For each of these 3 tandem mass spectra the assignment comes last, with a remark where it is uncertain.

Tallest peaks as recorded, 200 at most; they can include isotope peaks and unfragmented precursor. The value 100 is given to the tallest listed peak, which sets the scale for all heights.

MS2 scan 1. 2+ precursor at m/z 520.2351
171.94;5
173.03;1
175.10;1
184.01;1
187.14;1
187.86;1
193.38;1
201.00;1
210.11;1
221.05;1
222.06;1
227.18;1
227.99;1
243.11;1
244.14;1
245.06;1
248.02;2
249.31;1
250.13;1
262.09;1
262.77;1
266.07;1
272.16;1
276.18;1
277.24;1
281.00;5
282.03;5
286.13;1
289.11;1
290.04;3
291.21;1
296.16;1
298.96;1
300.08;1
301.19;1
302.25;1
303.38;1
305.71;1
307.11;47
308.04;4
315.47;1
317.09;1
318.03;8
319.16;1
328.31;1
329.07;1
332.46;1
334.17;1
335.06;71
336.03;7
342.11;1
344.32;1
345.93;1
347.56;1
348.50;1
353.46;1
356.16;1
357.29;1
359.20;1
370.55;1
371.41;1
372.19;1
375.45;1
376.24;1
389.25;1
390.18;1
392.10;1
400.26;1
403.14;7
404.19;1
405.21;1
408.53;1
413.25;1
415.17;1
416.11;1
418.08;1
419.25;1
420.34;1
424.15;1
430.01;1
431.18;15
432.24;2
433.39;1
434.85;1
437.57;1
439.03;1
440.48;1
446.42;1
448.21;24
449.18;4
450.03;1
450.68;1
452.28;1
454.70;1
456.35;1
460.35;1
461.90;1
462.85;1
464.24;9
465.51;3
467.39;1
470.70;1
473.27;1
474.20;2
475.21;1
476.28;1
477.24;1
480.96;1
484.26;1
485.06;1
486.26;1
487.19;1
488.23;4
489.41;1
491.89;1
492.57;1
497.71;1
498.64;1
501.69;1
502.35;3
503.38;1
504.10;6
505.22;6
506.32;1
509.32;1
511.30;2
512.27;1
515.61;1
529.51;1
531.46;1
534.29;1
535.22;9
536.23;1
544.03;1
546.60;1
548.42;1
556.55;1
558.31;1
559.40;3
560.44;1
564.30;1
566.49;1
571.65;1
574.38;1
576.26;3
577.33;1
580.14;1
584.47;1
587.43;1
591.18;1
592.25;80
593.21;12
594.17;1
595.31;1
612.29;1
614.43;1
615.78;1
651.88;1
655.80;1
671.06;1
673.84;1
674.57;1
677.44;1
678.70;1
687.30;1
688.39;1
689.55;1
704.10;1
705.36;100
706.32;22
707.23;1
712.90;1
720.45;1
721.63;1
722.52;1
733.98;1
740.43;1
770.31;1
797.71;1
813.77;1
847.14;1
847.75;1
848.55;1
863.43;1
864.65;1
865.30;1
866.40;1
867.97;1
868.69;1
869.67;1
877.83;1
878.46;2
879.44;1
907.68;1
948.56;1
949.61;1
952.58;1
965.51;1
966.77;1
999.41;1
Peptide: [+57.0215]-NYLGAEC[+57.0215]R
Confidence: high, 85%
Monoisotopic mass: 1038.4553 Da
Protein: Protein flightless-1 homolog (Flii, Q9JJ28)
Position in protein: 570-577
Neutral mass: 1038.456 Da
Order not fixed by the main ion series: E6-R8
Explained peaks:
705.36  y6
592.25  y5
335.06  y2 or b2
307.11  a2
448.21  b3
706.32  y6 iso1
431.18  b3-NH3
593.21  y5 iso1
535.22  y4
464.24  y3
318.03  b2-NH3 or y2-NH3
505.22  b4
171.94  b1
488.23  b4-NH3
449.18  b3 iso1
576.26  b5
432.24  b3-NH3 iso1
511.30  precursor-H2O 2+
536.23  y4 iso1
577.33  b5 iso1
506.32  b4 iso1
489.41  b4-NH3 iso1

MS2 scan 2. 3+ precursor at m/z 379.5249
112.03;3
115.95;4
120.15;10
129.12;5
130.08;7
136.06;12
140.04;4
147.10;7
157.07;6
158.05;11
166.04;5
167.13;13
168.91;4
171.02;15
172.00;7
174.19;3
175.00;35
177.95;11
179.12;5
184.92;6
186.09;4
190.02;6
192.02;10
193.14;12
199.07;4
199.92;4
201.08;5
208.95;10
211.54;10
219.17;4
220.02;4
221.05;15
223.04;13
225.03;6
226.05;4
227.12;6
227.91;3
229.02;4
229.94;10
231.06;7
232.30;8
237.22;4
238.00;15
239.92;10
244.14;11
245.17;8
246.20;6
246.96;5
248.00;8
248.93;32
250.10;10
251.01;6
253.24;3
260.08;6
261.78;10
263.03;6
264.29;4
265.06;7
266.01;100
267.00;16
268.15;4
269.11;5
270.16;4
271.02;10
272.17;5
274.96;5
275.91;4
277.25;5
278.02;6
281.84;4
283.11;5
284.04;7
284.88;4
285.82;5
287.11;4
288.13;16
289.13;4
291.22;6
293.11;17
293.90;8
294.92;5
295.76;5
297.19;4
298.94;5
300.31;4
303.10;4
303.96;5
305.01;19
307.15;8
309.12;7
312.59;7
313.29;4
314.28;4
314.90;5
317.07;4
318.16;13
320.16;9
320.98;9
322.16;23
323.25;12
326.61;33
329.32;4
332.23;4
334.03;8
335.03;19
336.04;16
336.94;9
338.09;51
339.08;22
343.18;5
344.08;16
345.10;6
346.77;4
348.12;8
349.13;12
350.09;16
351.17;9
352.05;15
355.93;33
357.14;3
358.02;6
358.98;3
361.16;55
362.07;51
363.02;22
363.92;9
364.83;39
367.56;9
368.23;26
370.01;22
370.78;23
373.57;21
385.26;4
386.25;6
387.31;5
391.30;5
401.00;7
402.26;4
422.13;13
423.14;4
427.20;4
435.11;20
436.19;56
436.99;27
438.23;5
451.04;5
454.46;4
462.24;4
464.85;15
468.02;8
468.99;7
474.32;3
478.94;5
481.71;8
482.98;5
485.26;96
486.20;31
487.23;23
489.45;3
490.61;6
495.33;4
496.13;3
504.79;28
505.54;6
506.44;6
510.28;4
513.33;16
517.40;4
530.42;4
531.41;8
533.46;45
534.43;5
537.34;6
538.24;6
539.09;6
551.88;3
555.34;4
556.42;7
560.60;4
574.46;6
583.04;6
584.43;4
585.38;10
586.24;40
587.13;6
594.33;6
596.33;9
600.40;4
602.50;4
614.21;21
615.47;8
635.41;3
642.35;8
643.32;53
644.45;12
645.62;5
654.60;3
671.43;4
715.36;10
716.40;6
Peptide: [+57.0215]-AHRTEFYR
Confidence: moderate, 70%
Neutral mass: 1135.553 Da
Explained peaks:
266.01  b2
485.26  y3
436.19  y6 2+
338.09  y2
175.00  y1
326.61  b5 2+
486.20  y3 iso1
504.79  y7 2+
614.21  y4
422.13  b3
136.06  Y immonium
158.05  y1-NH3
715.36  y5
211.54  b3 2+
481.71  b7 2+
423.14  b3 iso1

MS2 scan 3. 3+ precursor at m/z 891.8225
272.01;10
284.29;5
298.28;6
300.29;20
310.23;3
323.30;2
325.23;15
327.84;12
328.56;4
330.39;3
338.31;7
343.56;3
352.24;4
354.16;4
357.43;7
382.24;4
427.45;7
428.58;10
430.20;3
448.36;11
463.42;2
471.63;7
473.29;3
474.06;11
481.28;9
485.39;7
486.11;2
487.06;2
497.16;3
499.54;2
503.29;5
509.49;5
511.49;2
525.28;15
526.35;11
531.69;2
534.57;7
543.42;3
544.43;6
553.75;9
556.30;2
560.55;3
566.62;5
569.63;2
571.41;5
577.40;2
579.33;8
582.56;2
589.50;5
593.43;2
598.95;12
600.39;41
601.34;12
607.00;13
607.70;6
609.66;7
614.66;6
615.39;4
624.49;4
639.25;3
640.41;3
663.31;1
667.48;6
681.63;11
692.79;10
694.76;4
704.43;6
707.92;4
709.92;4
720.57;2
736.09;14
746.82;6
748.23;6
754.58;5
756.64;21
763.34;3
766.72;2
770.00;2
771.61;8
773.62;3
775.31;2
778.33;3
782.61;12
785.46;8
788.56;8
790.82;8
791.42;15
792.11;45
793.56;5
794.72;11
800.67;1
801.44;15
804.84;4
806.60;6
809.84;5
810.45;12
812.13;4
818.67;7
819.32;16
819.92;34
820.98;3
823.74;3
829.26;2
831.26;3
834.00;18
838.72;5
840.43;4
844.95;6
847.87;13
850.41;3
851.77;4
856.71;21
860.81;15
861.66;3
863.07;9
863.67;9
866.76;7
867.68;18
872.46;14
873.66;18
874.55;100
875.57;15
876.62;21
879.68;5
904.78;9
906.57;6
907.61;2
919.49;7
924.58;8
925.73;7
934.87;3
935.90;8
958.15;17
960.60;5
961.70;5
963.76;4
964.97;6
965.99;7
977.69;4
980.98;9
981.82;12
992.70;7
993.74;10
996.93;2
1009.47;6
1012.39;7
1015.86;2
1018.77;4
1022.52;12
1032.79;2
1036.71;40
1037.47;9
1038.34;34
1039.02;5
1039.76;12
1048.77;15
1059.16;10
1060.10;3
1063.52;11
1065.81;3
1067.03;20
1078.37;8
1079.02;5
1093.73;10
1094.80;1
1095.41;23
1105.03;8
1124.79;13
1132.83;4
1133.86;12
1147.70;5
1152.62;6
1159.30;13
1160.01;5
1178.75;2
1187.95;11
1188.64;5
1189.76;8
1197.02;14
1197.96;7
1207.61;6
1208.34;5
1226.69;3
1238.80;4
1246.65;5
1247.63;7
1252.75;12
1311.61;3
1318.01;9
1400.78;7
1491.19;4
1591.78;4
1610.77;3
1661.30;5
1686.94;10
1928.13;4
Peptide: [+57.0215]-LEGQDPLLGLPPRVEIEANKSVNK
Confidence: low, 40%
Neutral mass: 2672.446 Da
Explained peaks:
792.11  y22 3+
600.39  b5
1095.41  y20 2+
300.29  b2
791.42  y14 2+
872.46  y8-NH3
847.87  y15 2+
1159.30  y21 2+
810.45  b7
601.34  b5 iso1
1187.95  y22 2+
1093.73  b10
485.39  b4
1094.80  b10 iso1

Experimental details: The specimen is from Mus musculus. The study identifies proteins that bind PDZD8 in mouse Neuro2A cells. FLAG-PDZD8 complexes were purified with anti-FLAG antibody from cells stably expressing FLAG-PDZD8 or a control vector, and peptides found in the control were subtracted from those in the FLAG-PDZD8 pull-down. Digestion protease: trypsin. Mass spectrometer: LTQ Orbitrap. Low-resolution MS/MS; allow 0.5 m/z on fragment masses.